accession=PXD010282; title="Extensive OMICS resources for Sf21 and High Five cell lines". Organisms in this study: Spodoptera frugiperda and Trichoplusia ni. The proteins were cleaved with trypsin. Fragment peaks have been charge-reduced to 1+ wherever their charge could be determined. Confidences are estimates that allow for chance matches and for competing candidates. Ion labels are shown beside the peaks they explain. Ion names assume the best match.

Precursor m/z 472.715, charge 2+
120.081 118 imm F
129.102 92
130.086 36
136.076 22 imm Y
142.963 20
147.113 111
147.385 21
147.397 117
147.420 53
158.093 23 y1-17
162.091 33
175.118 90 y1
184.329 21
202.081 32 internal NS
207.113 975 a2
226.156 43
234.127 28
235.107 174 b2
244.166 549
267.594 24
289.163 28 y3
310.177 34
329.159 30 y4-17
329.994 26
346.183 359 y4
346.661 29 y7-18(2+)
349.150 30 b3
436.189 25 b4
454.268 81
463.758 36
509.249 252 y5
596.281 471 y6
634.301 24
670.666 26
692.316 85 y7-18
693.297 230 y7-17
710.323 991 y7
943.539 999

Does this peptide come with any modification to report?
No modification to report.

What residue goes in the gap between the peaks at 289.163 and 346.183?
The interval measures 57.020 and matches glycine (G), residue mass 57.021.

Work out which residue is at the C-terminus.
R, arginine.

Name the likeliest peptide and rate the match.
SFNSYGGGR (99%)

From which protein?
RNA-binding protein Rsf1 (LOC118265479, A0A2H1V327, Spodoptera frugiperda), residues 112 to 120 (other genes whose proteins hold it: 1).

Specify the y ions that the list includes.
y1, y3, y4, y5, y6 and y7.

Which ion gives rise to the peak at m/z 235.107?
m/z 235.107 is due to b2, that is, the first 2 residues (SF), charge 1+.

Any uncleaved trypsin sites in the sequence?
The peptide contains none.